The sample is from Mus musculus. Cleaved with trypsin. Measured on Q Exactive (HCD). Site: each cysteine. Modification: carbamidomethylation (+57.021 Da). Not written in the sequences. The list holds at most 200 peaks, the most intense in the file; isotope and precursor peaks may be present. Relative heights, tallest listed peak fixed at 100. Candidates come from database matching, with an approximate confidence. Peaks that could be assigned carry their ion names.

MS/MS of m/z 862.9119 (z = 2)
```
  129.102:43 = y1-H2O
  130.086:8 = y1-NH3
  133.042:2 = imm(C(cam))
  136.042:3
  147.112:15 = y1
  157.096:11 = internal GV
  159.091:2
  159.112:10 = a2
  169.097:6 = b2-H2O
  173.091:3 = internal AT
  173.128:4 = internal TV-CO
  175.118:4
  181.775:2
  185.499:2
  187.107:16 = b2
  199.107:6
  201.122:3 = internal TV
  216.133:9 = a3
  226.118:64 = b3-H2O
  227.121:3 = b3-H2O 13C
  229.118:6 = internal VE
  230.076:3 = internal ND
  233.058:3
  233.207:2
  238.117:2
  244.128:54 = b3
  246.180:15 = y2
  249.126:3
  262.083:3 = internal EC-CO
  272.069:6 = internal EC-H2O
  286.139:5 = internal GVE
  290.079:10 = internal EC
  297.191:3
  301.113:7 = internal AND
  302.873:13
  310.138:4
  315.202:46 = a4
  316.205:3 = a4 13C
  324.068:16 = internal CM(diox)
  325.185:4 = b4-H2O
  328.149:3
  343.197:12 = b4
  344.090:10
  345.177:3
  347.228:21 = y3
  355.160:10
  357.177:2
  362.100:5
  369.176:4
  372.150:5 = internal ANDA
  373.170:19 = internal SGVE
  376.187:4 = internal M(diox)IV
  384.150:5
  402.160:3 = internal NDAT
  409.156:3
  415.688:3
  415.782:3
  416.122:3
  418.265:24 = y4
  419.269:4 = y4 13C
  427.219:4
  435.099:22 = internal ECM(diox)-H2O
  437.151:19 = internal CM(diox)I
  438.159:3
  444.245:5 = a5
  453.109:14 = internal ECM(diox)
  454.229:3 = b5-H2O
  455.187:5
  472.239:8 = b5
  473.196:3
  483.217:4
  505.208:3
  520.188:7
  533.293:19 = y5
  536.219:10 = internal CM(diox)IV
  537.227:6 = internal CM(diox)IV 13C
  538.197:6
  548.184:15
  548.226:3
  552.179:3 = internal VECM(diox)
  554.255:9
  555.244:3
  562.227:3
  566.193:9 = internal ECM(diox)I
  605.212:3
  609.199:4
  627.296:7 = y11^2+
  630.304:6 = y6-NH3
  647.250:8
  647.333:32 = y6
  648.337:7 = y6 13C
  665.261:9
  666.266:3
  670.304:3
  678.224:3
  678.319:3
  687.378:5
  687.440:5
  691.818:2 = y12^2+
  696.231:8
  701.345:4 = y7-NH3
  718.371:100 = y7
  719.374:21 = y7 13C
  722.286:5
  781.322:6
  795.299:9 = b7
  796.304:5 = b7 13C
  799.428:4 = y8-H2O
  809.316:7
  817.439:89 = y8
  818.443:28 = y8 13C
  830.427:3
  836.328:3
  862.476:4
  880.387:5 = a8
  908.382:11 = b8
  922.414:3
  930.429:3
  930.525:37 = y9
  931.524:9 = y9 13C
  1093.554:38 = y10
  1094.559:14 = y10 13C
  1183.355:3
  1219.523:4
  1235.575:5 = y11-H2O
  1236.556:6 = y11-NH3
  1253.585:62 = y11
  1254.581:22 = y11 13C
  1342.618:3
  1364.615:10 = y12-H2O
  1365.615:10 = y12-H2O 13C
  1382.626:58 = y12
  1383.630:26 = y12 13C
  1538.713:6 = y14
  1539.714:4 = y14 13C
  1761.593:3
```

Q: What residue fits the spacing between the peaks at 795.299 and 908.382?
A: The spacing of 113.083 matches leucine or isoleucine (L/I), whose residue mass is 113.084.

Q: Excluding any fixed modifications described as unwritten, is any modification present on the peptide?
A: Yes, namely dioxidation on M7.

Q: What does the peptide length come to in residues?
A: 16 amino acid residues.

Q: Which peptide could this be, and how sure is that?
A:
1) VSGVECM(diox)IVANDATVK, 90%